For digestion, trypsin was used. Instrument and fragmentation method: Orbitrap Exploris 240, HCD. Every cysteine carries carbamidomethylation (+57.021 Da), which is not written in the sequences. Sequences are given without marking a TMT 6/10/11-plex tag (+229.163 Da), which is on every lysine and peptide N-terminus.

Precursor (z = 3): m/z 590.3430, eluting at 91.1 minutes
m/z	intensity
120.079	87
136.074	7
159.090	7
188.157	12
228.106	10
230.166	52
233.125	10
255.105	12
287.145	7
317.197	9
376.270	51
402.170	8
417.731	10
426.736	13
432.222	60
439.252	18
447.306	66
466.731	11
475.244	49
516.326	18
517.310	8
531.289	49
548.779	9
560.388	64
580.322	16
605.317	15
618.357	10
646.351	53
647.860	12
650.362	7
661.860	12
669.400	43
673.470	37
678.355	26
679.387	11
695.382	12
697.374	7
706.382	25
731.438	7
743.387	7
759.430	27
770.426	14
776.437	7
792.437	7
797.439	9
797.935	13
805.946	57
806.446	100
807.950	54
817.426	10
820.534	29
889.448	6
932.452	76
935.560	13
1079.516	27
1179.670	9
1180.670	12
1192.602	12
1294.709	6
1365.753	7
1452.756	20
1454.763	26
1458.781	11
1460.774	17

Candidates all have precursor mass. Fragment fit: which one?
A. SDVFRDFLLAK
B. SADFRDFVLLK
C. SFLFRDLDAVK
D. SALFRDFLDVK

Answer: A, SDVFRDFLLAK. The number of matched b and y ions is 17 for A, 4 for B, 5 for C and 6 for D.

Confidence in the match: firm
Assignments: 120.08 (imm. F) | 230.17 (intact tag) | 317.20 (b1) | 376.27 (y1) | 417.73 (b5^2+) | 432.22 (b2) | 447.31 (y2) | 466.73 (b6-17^2+) | 475.24 (b6^2+) | 531.29 (b3) | 548.78 (b7^2+) | 560.39 (y3) | 605.32 (b8^2+) | 650.36 (a4) | 661.86 (b9^2+) | 669.40 (y9^2+) | 673.47 (y4) | 678.36 (b4) | 697.37 (b10^2+) | 817.43 (b5-17) | 820.53 (y5) | 932.45 (b6-17) | 935.56 (y6) | 1079.52 (b7-17) | 1192.60 (b8-17)